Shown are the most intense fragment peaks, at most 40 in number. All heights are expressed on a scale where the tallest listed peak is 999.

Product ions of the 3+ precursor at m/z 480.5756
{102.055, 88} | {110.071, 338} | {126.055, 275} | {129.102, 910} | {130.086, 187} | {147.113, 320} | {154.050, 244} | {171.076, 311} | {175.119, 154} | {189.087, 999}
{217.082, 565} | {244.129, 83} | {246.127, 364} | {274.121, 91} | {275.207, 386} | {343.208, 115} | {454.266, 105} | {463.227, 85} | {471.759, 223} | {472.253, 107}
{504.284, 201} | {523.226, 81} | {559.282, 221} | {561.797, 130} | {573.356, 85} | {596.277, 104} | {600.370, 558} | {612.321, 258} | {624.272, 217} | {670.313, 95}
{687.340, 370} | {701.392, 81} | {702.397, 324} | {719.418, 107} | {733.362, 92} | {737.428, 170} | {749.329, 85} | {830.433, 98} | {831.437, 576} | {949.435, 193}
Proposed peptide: SETDGNVHPLDKK [0.99]
Modifications: none; Precursor error: -0.2 ppm; Protein match: Microtubule-actin cross-linking factor 1, isoforms 1/2/3/4/5 (MACF1, Q9UPN3); Residues: 2220-2232; Organism: Homo sapiens; Observed mass: 1438.705 Da
Explained peaks: y1 147.11, y2 275.21, y5 600.37, y6 737.43, y9^2+ 504.28, y10^2+ 561.80, y11^2+ 612.32, b2 217.08, y1-H2O 129.10, y1-NH3 130.09, y6-H2O 719.42, a2 189.09, DK internal 244.13, PLDK internal 454.27, HPLD internal 463.23, immonium E 102.06, immonium H 110.07

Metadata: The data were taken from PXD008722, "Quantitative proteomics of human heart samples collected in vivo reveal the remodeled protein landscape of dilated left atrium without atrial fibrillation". The sample originates from Homo sapiens. Sample conditions: material: right atrium biopsy; clinical group: mitral valve regurgitation; fraction: 8. Enzyme: trypsin. For these measurements the instrument was Q Exactive and fragmentation was done by HCD.